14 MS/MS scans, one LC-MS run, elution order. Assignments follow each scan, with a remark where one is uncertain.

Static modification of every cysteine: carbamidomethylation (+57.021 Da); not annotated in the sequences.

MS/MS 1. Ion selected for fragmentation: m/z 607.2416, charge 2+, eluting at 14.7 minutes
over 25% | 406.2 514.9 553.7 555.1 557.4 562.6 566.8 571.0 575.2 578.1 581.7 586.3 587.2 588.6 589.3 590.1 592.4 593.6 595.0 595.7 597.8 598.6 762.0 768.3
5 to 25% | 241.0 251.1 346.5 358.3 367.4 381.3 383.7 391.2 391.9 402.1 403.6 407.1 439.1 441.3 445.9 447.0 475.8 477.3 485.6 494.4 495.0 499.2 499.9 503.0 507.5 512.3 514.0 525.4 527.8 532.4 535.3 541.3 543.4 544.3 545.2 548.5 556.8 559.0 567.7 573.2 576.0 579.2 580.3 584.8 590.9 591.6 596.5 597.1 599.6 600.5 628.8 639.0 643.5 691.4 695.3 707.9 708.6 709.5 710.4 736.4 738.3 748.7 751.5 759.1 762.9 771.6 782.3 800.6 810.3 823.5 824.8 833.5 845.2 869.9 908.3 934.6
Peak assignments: {"391.2": "b4+", "406.2": "y3+", "477.3": "y4+", "823.5": "y7+"}
Sequences that fit: {"VSGM[+15.9949]DCAACAR": "90%"}
Modifications: oxidation on M4
Formula: C44H76N16O18S3
Share of listed intensity explained: 4%
Bond coverage: 3 of 10
Protein match: Zinc/cadmium/lead-transporting P-type ATPase (zntA, P37617)
Precursor neutral mass: 1212.469 Da
Order taken from the database: V1-M4, D5-A7, C9-R11

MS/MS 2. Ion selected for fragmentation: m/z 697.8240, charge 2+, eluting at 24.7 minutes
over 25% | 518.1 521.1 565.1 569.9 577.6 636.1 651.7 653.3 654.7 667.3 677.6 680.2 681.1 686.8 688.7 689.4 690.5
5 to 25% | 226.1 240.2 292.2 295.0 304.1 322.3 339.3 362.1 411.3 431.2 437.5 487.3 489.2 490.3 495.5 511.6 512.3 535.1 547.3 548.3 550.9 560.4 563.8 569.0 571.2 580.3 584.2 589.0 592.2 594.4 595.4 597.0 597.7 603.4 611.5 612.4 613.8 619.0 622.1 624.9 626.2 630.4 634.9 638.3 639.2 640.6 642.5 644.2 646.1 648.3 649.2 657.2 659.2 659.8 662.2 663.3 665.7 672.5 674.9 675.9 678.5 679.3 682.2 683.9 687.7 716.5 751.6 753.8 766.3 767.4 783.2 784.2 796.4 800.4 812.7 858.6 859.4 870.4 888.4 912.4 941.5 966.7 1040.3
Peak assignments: {"304.1": "y2-H2O+", "322.3": "y2+", "521.1": "y8++", "577.6": "y9++", "594.4": "b5-H2O+", "612.4": "b5+", "636.1": "y5+", "688.7": "precursor-H2O++", "783.2": "y6+", "870.4": "b7-NH3+"}
Sequences that fit: {"QLLEQM[+15.9949]QADM[+15.9949]R": "95%"}
Modifications: oxidation on M6 and oxidation on M10
Formula: C55H95N17O21S2
Share of listed intensity explained: 15%
Bond coverage: 5 of 10
Precursor neutral mass: 1393.633 Da
Order taken from the database: Q1-L2, E4-Q5, Q7-D9, M10-R11

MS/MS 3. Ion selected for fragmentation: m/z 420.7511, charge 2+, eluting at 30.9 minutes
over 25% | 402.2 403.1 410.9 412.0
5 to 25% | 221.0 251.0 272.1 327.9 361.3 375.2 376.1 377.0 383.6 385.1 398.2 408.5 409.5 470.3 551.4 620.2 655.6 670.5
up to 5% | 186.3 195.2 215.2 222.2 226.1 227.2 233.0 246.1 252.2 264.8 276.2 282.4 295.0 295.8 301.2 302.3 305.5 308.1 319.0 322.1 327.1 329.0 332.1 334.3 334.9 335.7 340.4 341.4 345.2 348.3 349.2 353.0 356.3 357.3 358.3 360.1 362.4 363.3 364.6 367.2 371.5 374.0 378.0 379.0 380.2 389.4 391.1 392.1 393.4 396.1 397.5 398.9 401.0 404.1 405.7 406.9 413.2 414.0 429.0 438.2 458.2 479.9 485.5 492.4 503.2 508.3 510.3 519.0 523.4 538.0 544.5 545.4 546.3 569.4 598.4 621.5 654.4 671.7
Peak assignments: {"272.1": "b3+ or y2+", "385.1": "b4+", "412.0": "precursor-H2O++", "551.4": "b6-H2O+ or y5-H2O+"}
Sequences that fit: {"[+42.0106]-GATILAPR": "90%"}
Modifications: acetylation on the N-terminus
Formula: C37H65N11O11
Share of listed intensity explained: 21%
Bond coverage: 1 of 7
Protein match: Protein RhsA (NCTC6754_08198, A0A3S4KEN5)
Precursor neutral mass: 839.488 Da
Order taken from the database: G1-I4, L5-R8

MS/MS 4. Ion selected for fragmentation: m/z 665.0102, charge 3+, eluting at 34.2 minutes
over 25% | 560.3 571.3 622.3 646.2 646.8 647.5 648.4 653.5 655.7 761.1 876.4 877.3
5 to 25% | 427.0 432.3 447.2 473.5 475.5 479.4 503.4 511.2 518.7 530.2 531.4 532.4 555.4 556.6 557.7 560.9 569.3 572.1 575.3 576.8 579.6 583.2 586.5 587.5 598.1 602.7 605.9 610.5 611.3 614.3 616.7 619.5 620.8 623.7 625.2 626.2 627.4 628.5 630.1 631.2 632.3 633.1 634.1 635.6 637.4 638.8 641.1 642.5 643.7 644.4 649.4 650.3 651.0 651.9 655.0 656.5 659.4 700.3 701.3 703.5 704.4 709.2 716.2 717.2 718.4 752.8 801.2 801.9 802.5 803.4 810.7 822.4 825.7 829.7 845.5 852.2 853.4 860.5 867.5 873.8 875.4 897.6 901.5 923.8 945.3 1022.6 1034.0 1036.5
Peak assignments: {"479.4": "y8++", "518.7": "b9++", "571.3": "y10++", "586.5": "y5+", "647.5": "b11++", "700.3": "y6+", "701.3": "y6+ isotope", "761.1": "b13++", "852.2": "b7+", "853.4": "b7+ isotope", "876.4": "y15++", "1036.5": "b9+"}
Sequences that fit: {"LQMQHVDPSQENIVVQK": "99%"}
Modifications: none
Formula: C85H141N25O28S
Share of listed intensity explained: 20%
Bond coverage: 6 of 16
Precursor neutral mass: 1992.009 Da
Order taken from the database: L1-Q2, M3-D7, P8-S9, Q10-E11, V14-K17

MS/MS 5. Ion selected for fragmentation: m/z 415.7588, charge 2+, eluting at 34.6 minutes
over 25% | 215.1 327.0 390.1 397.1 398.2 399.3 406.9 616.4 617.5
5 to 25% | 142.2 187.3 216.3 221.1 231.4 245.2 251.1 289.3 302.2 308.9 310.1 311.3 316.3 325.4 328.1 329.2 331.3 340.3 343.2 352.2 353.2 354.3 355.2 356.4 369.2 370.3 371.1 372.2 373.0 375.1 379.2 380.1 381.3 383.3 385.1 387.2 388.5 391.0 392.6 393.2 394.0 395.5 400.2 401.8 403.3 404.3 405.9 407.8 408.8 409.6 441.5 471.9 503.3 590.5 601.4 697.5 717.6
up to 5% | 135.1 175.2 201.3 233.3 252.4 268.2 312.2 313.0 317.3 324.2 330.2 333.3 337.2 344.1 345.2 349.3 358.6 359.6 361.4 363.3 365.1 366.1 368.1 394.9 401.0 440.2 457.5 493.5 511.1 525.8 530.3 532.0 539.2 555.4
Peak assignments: {"215.1": "b2+", "308.9": "y5++", "310.1": "b3-H2O+", "372.2": "y3-H2O+", "390.1": "y3+", "406.9": "precursor-H2O++", "503.3": "y4+", "616.4": "y5+", "617.5": "y5+ isotope"}
Sequences that fit: {"ITLLTNR": "95%"}
Modifications: none
Formula: C36H67N11O11
Share of listed intensity explained: 26%
Bond coverage: 3 of 6
Protein match: Putative lipopolysaccharide heptosyltransferase 4 (waaU, P27242)
Precursor neutral mass: 829.503 Da
Order taken from the database: I1-T2, T5-R7

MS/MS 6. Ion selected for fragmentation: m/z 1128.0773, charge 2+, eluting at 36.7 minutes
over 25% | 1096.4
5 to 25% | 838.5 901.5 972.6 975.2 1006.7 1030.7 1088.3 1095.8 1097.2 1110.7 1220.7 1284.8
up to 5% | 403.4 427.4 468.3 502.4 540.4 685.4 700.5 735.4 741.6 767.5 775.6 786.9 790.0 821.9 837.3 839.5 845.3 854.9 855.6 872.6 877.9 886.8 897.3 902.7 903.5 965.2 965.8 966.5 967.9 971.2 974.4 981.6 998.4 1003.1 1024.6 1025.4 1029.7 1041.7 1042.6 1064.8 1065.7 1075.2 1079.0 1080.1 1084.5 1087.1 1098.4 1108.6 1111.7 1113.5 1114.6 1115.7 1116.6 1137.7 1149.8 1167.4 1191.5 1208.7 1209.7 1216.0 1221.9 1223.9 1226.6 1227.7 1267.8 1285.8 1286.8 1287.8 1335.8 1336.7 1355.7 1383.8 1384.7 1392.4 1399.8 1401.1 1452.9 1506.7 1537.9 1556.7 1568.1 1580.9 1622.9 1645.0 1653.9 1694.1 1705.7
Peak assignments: {"838.5": "b9-H2O+", "901.5": "y8+", "902.7": "y8+ isotope", "1006.7": "y19++", "1024.6": "b11-H2O+", "1029.7": "y9+", "1096.4": "b12-NH3+", "1113.5": "b12+", "1114.6": "b12+ isotope", "1208.7": "b13-H2O+", "1226.6": "b13+", "1227.7": "b13+ isotope", "1284.8": "y12+", "1285.8": "y12+ isotope", "1336.7": "b14-H2O+", "1399.8": "y13+"}
Sequences that fit: {"AGDQIQSGVDAAIKPGNTLPM[+15.9949]R": "98%"}
Modifications: oxidation on M21
Formula: C94H159N29O33S
Share of listed intensity explained: 43%
Bond coverage: 6 of 21
Protein match: Large ribosomal subunit protein uL2 (rplB, P60424)
Precursor neutral mass: 2254.140 Da
Order taken from the database: A1-D3, Q4-V9, P15-R22

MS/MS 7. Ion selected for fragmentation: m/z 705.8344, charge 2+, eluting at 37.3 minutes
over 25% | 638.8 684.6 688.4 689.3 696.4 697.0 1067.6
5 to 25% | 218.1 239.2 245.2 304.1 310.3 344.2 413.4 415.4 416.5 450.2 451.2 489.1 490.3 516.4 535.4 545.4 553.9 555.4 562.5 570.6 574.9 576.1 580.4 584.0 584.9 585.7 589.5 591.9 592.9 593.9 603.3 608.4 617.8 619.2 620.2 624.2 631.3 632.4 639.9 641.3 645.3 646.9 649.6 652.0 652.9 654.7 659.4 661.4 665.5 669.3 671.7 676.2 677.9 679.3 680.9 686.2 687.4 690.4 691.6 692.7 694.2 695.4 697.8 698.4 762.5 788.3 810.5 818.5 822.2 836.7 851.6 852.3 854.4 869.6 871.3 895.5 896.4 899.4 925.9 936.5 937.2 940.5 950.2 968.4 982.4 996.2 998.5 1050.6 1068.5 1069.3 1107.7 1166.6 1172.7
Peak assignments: {"245.2": "b2+", "304.1": "y2+", "344.2": "b3+", "415.4": "b4+", "451.2": "y3+", "516.4": "b5+", "580.4": "y4+", "584.0": "y10++", "603.3": "b6+", "697.0": "precursor-H2O++", "895.5": "y7+", "896.4": "y7+ isotope", "1050.6": "y9-NH3+", "1067.6": "y9+", "1068.5": "y9+ isotope", "1107.7": "b10+", "1166.6": "y10+"}
Sequences that fit: {"MLVATSDLEM[+15.9949]ER": "98%"}
Modifications: oxidation on M10
Formula: C57H99N15O22S2
Share of listed intensity explained: 24%
Bond coverage: 8 of 11
Protein match: L-2-hydroxyglutarate dehydrogenase (lhgD, P37339)
Precursor neutral mass: 1409.654 Da
Order taken from the database: M1-L2, D7-L8, E11-R12

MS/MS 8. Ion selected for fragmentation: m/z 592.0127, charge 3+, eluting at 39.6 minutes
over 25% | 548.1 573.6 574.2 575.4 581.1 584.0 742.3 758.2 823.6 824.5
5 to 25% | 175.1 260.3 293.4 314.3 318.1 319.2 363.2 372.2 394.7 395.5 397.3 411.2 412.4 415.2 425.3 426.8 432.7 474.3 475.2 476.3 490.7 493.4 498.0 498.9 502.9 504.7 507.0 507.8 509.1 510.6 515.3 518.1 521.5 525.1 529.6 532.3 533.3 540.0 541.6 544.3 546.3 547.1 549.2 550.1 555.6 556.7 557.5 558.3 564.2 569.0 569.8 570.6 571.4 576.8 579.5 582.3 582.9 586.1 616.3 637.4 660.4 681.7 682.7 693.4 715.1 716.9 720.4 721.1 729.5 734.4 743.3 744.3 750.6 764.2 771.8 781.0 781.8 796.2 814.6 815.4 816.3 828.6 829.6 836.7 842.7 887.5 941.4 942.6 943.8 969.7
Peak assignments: {"260.3": "y2+", "475.2": "b4-NH3+", "586.1": "precursor-H2O+++", "693.4": "b12++", "720.4": "b6+", "729.5": "y6+", "742.3": "y13++", "758.2": "b13++", "814.6": "b14++ or y14-H2O++", "823.6": "y14++", "828.6": "y7+", "941.4": "y8+"}
Sequences that fit: {"KYSINNIIVSRPEIK": "98%"}
Modifications: none
Formula: C80H136N22O23
Share of listed intensity explained: 25%
Bond coverage: 8 of 14
Protein match: Putative glycosyltransferase WbbK (wbbK, P37751)
Precursor neutral mass: 1773.016 Da
Order taken from the database: S3-N6, S10-P12, I14-K15

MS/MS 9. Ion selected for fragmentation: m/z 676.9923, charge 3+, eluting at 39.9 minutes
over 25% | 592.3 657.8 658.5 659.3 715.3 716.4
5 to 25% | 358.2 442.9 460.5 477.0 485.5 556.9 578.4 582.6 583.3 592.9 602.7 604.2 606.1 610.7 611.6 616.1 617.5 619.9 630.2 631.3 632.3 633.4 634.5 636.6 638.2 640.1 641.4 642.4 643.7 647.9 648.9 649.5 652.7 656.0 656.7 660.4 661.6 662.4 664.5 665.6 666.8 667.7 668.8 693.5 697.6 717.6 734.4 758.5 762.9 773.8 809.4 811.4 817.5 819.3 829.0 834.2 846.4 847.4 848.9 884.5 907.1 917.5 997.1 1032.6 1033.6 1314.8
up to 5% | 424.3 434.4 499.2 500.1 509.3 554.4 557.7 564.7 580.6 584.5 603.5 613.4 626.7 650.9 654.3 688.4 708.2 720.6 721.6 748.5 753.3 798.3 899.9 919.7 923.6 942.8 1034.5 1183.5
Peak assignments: {"358.2": "y7++", "434.4": "y4+", "556.9": "b9++", "583.3": "b10-H2O++", "592.3": "b5+ or b10++", "657.8": "b11++", "715.3": "y7+", "716.4": "y7+ isotope", "762.9": "b13++", "846.4": "y8+", "847.4": "y8+ isotope", "917.5": "y9+", "1032.6": "y10+", "1033.6": "y10+ isotope", "1183.5": "b10+"}
Sequences that fit: {"M[+15.9949]NKTTEYIDAMPIAASEK": "99%"}
Modifications: oxidation on M1
Formula: C86H141N21O31S2
Share of listed intensity explained: 35%
Bond coverage: 6 of 17
Protein match: Glucans biosynthesis glucosyltransferase H (mdoH, P62518)
Precursor neutral mass: 2027.955 Da
Order taken from the database: M1-I8, P12-I13, A15-K18

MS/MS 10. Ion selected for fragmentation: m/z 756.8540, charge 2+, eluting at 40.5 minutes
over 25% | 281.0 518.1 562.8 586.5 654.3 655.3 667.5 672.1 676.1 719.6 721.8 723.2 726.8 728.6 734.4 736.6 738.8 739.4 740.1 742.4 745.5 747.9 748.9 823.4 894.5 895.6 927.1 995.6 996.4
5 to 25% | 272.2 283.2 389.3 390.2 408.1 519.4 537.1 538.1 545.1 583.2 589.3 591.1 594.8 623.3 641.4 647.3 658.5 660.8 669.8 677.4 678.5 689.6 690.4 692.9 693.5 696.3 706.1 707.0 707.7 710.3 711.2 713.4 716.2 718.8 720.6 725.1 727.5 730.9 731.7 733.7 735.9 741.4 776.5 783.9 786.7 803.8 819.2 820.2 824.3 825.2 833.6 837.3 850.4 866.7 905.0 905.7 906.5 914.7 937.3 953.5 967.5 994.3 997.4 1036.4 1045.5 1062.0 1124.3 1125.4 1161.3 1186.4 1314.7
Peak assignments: {"389.3": "y3+", "390.2": "b3+", "518.1": "b4+ or y4+", "589.3": "y5+", "591.1": "a5+", "672.1": "b6-H2O+", "676.1": "y6+", "747.9": "precursor-H2O++", "819.2": "b7-H2O+", "823.4": "y7+", "824.3": "y7+ isotope", "837.3": "b7+", "894.5": "y8+", "995.6": "y9+", "996.4": "y9+ isotope", "1124.3": "b10+", "1125.4": "b10+ isotope"}
Sequences that fit: {"EMEQTAFSAELTR": "99%"}
Modifications: none
Formula: C63H101N17O24S
Share of listed intensity explained: 23%
Bond coverage: 7 of 12
Protein match: Nitrate/nitrite sensor protein NarX (narX, P0AFA3)
Precursor neutral mass: 1511.693 Da
Order taken from the database: E1-E3, A9-E10, L11-R13

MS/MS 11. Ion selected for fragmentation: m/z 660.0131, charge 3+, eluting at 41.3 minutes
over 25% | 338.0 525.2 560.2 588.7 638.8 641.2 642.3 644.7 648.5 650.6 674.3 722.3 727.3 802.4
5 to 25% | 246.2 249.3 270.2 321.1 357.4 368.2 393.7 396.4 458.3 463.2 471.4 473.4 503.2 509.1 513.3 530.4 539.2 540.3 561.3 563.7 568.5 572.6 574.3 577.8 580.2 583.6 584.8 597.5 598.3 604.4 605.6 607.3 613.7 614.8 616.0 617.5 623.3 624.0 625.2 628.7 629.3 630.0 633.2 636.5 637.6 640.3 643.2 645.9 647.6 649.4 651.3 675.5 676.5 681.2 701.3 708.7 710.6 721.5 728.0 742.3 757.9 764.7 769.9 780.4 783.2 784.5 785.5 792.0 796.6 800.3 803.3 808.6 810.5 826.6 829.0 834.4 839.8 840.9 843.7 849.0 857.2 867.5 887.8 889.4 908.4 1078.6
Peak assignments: {"463.2": "y5+", "525.2": "b5+", "539.2": "b10++", "588.7": "b11++", "629.3": "y12++", "674.3": "y7+", "721.5": "b7+", "727.3": "y14++", "792.0": "y15++", "802.4": "y8+", "803.3": "y8+ isotope", "834.4": "b8+"}
Sequences that fit: {"GPQIEPVLENVQPNSAASK": "90%"}
Modifications: none
Formula: C85H140N24O30
Share of listed intensity explained: 16%
Bond coverage: 8 of 18
Protein match: Regulator of sigma E protease (rseP, P0AEH2)
Precursor neutral mass: 1977.017 Da
Order taken from the database: G1-I4, P6-V7, E9-N10, P13-N14, S15-K19

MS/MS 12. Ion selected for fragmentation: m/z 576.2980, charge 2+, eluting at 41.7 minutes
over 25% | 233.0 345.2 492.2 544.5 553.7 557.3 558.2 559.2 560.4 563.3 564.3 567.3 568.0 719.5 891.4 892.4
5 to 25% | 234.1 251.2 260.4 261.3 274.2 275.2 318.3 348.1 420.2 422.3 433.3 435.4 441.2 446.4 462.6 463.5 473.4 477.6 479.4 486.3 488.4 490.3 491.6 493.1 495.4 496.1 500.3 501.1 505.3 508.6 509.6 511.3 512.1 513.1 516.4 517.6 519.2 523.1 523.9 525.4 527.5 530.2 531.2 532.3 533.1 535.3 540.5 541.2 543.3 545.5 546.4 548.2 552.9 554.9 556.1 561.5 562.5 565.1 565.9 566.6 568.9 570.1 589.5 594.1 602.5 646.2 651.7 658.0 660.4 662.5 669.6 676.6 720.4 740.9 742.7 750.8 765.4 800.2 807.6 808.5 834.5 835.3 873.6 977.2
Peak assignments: {"233.0": "a2+", "274.2": "y2+", "345.2": "y3+", "433.3": "b4+", "490.3": "b5+", "492.2": "y4+", "493.1": "y4+ isotope", "563.3": "y5+", "567.3": "precursor-H2O++", "662.5": "y6+", "719.5": "y7+", "720.4": "y7+ isotope", "834.5": "y8+", "891.4": "y9+", "892.4": "y9+ isotope"}
Sequences that fit: {"M[+15.9949]IGDGVAFAVR": "99%"}
Modifications: oxidation on M1
Formula: C50H82N14O15S
Share of listed intensity explained: 30%
Bond coverage: 8 of 10
Precursor neutral mass: 1150.581 Da
Order taken from the database: M1-I2, V10-R11

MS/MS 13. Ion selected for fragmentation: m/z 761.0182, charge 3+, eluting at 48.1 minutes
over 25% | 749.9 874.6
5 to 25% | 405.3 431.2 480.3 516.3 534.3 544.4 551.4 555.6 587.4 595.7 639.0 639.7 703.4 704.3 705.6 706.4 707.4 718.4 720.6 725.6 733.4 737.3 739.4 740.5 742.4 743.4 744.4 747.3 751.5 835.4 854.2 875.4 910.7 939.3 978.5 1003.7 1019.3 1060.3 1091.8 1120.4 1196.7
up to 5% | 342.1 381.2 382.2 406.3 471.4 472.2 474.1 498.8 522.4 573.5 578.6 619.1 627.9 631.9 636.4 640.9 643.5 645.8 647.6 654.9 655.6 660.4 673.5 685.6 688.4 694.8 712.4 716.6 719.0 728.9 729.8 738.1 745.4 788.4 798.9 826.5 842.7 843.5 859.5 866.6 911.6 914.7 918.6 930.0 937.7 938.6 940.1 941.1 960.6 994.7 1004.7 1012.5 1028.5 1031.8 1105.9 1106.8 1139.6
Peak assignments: {"405.3": "b4+", "534.3": "y4+ or b5+", "639.7": "y11++", "718.4": "y18+++", "751.5": "y13-H2O++", "874.6": "y15++ or b16++", "939.3": "y16++", "960.6": "y8+", "1003.7": "y17++ or b9+"}
Sequences that fit: {"AGFEEPMLQNFGSSHDIM[+15.9949]VR": "65%", "AGFEEPM[+15.9949]LQNFGSSHDIMVR": "25%"}
The site of the modification is ambiguous.
Protein match: Protein translocase subunit SecF (secF, P0AG95)
Precursor neutral mass: 2280.033 Da

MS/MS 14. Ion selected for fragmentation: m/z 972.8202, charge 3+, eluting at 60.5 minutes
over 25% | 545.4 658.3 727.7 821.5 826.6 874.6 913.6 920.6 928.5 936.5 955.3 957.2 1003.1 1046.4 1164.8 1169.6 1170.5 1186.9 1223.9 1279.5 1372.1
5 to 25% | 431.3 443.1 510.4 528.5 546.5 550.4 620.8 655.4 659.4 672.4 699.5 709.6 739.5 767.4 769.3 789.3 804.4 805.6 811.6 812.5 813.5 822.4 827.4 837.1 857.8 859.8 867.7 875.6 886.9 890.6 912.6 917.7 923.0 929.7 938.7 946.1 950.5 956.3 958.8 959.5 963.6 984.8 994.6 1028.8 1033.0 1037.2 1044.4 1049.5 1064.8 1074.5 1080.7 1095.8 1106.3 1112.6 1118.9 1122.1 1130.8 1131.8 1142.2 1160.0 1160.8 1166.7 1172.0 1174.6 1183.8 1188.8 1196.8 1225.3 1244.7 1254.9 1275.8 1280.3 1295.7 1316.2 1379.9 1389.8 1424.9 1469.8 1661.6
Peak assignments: {"431.3": "y4+", "510.4": "b5-H2O+", "528.5": "b5+", "545.4": "y5+", "658.3": "y6+", "659.4": "y6+ isotope", "811.6": "b16++", "821.5": "y7+", "822.4": "y7+ isotope", "826.6": "b8+", "827.4": "b8+ isotope", "874.6": "y15++", "913.6": "b9+", "936.5": "y8+", "938.7": "y16++", "984.8": "b10+", "1046.4": "y19++", "1049.5": "y9+", "1095.8": "y20++", "1160.0": "y21++", "1164.8": "y10+", "1169.6": "b12+", "1170.5": "b12+ isotope", "1186.9": "b22++", "1223.9": "y23++", "1279.5": "b24++", "1295.7": "y11+", "1372.1": "b26++", "1379.9": "b14+", "1424.9": "y12+"}
Sequences that fit: {"LVEEGAQVSAGQPILEMDLDYLNANAR": "99%"}
Modifications: none
Formula: C125H202N34O44S
Share of listed intensity explained: 44%
Bond coverage: 21 of 26
Protein match: PTS system N-acetylglucosamine-specific EIICBA component (nagE, P09323)
Precursor neutral mass: 2915.439 Da
Order taken from the database: L1-E4, P13-I14, N25-A26

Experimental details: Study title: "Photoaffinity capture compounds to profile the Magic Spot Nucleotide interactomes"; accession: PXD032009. The study covers Escherichia coli and Salmonella enterica subsp. enterica serovar Typhimurium. Capture compound pull-down from bacterial lysates (soluble and membrane fractions), with competition control using 1000-fold excess free nucleotide, triplicates; LC-MS on LTQ Orbitrap Elite or Q Exactive Plus. The protease here was trypsin. Fragment tolerance: 0.5 m/z.